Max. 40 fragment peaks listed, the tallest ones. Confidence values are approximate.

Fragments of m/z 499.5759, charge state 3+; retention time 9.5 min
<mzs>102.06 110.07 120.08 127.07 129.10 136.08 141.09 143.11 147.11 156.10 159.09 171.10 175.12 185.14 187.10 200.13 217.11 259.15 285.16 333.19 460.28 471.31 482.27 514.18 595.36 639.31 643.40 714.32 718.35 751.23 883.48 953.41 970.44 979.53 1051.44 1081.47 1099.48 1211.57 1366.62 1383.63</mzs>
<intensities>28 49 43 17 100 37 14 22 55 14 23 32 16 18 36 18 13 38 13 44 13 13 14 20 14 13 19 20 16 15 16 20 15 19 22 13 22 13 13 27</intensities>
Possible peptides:
- IGNLEQQHEDWK: 99%
Mods: none
Chemical formula: C65H97N19O22
Theoretical neutral mass: 1495.7056 Da
Precursor mass error: +0.2 ppm
Explained intensity: 28%
Bond coverage: 6 of 11
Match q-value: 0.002
Residues whose order the peaks leave open: G2-N3, H8-D10, W11-K12
Explained peaks: 110.07 -> imm(H), 333.19 -> y2, 102.06 -> imm(E), 1383.63 -> y11, 159.09 -> imm(W), 1099.48 -> y8, 714.32 -> y5, 953.41 -> y7-NH3, 970.44 -> y7, 285.16 -> b3, 1081.47 -> y8-H2O

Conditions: Cleavage enzyme: trypsin.